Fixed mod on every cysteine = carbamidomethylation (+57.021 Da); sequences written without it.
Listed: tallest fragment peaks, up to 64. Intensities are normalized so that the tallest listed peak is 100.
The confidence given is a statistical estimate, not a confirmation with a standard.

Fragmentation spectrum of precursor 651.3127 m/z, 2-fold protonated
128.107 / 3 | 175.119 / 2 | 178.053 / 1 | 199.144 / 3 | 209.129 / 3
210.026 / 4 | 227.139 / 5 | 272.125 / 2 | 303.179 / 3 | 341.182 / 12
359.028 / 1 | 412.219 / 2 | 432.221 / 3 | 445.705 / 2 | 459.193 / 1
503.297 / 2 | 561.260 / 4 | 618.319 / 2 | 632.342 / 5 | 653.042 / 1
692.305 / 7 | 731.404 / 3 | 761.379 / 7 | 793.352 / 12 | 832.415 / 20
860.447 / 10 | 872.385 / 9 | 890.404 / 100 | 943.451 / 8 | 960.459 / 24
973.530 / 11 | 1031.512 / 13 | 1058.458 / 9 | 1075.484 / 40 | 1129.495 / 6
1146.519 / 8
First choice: [+42.0106]-LANAPTMEEQR [likely]
Peak assignments:
mz,ion
175.119,y1 +R
303.179,y2 +Q
432.221,y3 +E
561.260,y4 +E
692.305,y5 +M
793.352,y6 +T
890.404,y7 +P
445.705,y7^2+
1075.484,y9 +NA
1146.519,y10 +A
227.139,b2 +[+42.0106]-LA
341.182,b3 +N
412.219,b4 +A
1058.458,y9-NH3
1129.495,y10-NH3
209.129,b2-H2O
128.107,a1
199.144,a2
459.193,int. PTME

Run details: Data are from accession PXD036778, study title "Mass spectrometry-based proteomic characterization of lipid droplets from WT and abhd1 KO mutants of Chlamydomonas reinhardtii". The specimen is from Chlamydomonas reinhardtii. Experimental condition: material: isolated lipid droplets; treatment: nitrogen starvation; genotype: wild type. Enzyme: trypsin. MS used: Q Exactive HF.